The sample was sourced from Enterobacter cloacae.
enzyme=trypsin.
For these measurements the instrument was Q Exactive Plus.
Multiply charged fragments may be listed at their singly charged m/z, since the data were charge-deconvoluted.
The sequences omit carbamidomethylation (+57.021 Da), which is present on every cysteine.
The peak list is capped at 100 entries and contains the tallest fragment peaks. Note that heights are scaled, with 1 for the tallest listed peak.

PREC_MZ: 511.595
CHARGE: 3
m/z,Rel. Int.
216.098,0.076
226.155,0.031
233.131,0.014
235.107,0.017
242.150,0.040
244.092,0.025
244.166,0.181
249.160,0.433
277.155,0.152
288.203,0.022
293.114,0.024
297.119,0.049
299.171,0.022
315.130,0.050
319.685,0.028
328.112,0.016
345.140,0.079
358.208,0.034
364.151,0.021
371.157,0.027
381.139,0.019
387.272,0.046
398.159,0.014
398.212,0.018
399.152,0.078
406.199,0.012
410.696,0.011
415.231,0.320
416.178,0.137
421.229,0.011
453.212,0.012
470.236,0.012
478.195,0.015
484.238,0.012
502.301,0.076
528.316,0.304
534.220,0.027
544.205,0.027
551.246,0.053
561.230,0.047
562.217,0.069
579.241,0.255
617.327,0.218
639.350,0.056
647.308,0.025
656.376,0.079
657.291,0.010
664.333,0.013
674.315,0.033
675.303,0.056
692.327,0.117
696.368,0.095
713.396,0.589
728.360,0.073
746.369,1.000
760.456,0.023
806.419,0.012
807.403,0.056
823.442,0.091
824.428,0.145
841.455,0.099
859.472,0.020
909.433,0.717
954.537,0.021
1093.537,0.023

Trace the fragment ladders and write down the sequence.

With m/z 511.595 and charge 3+, the precursor has a neutral mass of 1531.763 Da.

y-ion series, C-terminus onward, starting at 19.018 (water plus a proton):
y2 244.166: +225.148 = possibly K + P
y3 358.208: +114.042 = N
y4 415.231: +57.023 = G
y5 528.316: +113.085 = L/I
y6 656.376: +128.060 = Q
y7 713.396: +57.020 = G
y8 841.455: +128.059 = Q
y9 954.537: +113.082 = L/I
From: last y ion; to: whole peptide (MH+); difference: 578.23 = a gap of unknown composition

The b ladder begins at 1.007 (a proton) and is read from the N-terminus:
b2 216.098: +215.091 = possibly N + T, or Q + S
b3 345.140: +129.042 = E
b4 416.178: +71.038 = A
b5 579.241: +163.063 = Y
b6 692.327: +113.086 = L/I

That gives <215.091>EAYLQGQLGN<225.148>; these steps do not settle the rest. L stands for leucine or isoleucine, which have the same mass.

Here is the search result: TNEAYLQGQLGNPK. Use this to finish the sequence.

215.091 Da is TN, whose residues add up to 215.091.
225.148 Da is PK, whose residues add up to 225.148.
Its calculated mass is 1531.763 Da, and the precursor gives 1531.763.

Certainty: 0.99
Peak annotations: 216.098 b(2) | 226.155 y(2)-18 | 235.107 int AY | 242.150 int LQ | 244.092 int NE | 244.166 y(2) | 249.160 int YL-28 | 277.155 int YL | 297.119 int NEA-18 | 299.171 int LQG | 315.130 int NEA | 328.112 b(3)-17 | 345.140 b(3) | 358.208 y(3) | 364.151 int EAY | 399.152 b(4)-17 | 415.231 y(4) | 416.178 b(4) | 421.229 y(8)^2+ | 478.195 int NEAY | 528.316 y(5) | 551.246 a(5) | 561.230 b(5)-18 | 562.217 b(5)-17 | 579.241 b(5) | 639.350 y(6)-17 | 656.376 y(6) | 664.333 a(6) | 674.315 b(6)-18 | 675.303 b(6)-17 | 692.327 b(6) | 696.368 y(7)-17 | 713.396 y(7) | 824.428 y(8)-17 | 841.455 y(8) | 954.537 y(9)